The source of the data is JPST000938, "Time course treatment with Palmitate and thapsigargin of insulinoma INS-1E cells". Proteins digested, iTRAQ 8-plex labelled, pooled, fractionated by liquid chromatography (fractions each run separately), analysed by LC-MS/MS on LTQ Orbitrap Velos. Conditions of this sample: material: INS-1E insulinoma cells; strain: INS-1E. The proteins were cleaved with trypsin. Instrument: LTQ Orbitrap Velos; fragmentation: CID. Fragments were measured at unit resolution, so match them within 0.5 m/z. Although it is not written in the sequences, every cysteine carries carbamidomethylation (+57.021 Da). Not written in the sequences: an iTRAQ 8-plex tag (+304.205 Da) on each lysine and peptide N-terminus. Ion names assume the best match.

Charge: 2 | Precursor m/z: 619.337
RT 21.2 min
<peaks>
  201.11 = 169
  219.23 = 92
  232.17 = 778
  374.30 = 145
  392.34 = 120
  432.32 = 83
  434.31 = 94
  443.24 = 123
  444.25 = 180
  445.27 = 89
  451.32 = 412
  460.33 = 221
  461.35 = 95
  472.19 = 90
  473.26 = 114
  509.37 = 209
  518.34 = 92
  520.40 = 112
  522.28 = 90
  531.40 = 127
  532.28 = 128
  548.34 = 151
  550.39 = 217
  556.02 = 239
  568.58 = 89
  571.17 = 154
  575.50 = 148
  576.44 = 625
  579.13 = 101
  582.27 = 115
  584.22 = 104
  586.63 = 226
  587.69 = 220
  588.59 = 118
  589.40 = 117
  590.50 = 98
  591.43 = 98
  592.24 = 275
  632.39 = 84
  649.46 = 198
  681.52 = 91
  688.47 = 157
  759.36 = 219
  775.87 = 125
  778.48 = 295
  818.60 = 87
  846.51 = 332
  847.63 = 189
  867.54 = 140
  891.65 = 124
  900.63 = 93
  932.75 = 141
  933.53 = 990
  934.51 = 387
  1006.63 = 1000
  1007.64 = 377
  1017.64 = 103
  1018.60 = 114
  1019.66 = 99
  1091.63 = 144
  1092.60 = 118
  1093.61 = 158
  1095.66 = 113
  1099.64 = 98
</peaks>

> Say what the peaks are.
232.17 = y2 | 392.34 = b1 | 451.32 = a2 | 460.33 = y4 | 532.28 = b3-H2O | 550.39 = b3 | 589.40 = y5 | 649.46 = b4 | 688.47 = y6 | 759.36 = y7 | 778.48 = b5 | 846.51 = y8 | 847.63 = y8 iso1 | 891.65 = b6 | 1006.63 = b7 | 1007.64 = b7 iso1

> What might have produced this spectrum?
SSAVELDGR (99%)

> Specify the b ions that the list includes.
b1, b3, b4, b5, b6 and b7.